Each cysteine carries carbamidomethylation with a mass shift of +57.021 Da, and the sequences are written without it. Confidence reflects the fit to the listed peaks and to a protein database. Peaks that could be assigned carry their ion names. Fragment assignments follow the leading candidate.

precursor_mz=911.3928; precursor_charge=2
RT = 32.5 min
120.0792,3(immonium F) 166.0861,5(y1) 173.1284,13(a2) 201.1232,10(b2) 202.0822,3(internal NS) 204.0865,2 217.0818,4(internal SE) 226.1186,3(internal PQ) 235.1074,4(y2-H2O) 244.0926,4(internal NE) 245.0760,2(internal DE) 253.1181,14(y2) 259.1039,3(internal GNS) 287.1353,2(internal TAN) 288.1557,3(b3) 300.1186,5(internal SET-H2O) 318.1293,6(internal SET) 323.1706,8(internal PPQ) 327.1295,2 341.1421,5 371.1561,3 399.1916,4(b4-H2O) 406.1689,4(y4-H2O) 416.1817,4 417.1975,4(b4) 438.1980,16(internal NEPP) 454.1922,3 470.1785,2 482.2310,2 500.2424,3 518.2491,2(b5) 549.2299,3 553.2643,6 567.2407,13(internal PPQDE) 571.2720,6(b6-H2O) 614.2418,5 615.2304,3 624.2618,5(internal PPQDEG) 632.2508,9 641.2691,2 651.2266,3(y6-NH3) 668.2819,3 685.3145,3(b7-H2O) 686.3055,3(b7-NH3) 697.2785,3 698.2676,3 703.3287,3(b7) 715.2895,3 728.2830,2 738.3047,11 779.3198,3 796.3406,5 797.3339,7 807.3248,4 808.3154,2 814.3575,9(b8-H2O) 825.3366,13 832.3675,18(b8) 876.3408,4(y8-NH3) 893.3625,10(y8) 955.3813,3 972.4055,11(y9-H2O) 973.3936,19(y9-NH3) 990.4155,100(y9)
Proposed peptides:
* TVSETANEPPQDEGNSF (prob. 0.99)
Formula: C75H112N20O33 | Error: +0.5 ppm | Explained intensity: 74% | Cleavages seen: 9 of 16 | Source protein: Eukaryotic translation initiation factor 3 subunit D (EIF3D, O15371) | Position in protein: 290-306 | Protein's organism: Homo sapiens | Precursor neutral mass: 1820.771 Da

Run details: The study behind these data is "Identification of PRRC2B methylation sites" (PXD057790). The sample was sourced from Homo sapiens. Anti-HA immunoprecipitation from HEK 293T cells; S-trap digestion with chymotrypsin, reduction and alkylation, Oasis HLB cleanup; nanoAcquity nanoLC on Q Exactive Plus, DDA Top10; Proteome Discoverer search for arginine methylation. Sample details: strain: HEK 293T; extract: chymotrypsin digest. Protein cleavage by chymotrypsin. Peptides were fragmented with HCD.